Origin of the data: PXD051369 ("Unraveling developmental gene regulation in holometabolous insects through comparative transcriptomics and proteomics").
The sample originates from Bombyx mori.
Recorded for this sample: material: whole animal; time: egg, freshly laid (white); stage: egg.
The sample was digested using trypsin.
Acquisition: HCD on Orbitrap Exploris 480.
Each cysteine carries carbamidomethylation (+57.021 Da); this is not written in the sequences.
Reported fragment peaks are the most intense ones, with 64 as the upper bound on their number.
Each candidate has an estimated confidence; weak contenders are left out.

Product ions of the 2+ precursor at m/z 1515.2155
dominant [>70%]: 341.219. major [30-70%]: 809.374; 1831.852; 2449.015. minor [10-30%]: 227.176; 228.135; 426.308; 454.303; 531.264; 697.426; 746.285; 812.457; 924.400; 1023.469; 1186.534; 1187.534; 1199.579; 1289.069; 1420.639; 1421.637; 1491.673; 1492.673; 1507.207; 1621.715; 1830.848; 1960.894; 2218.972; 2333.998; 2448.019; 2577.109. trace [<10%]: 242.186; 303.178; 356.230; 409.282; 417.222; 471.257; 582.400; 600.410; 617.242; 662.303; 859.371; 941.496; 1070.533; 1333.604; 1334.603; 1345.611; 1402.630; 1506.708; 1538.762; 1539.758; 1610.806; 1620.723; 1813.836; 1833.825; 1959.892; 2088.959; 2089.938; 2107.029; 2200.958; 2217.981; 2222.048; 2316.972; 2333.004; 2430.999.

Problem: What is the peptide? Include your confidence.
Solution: LLNIKN[+0.9840]DEEEPLEASFYVDFMNNQR [99%]

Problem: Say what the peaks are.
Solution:
b2 227.176
LN internal 228.135
IK internal 242.186
y2 303.178
b3 341.219
NIK internal 356.230
y3 417.222
a4 426.308
b4 454.303
NIKN[+0.9840] internal 471.257
y4 531.264
b5 582.400
y5 662.303
b6 697.426
y6 809.374
b7 812.457
y7 924.400
b8 941.496
y8 1023.469
b9 1070.533
y9 1186.534
y9 13C 1187.534
b10 1199.579
y10 1333.604
y10 13C 1334.603
y11-H2O 1402.630
y11 1420.639
y11 13C 1421.637
y12 1491.673
y12 13C 1492.673
prec-NH3²⁺ 1506.708
prec-NH3²⁺ 13C 1507.207
b13 1538.762
b13 13C 1539.758
y13 1620.723
y13 13C 1621.715
y15-NH3 1813.836
y15 1830.848
y15 13C 1831.852
y16 1959.892
y16 13C 1960.894
y18-NH3 2200.958
y18 2217.981
y19 2333.004
y20-NH3 2430.999
y20 2448.019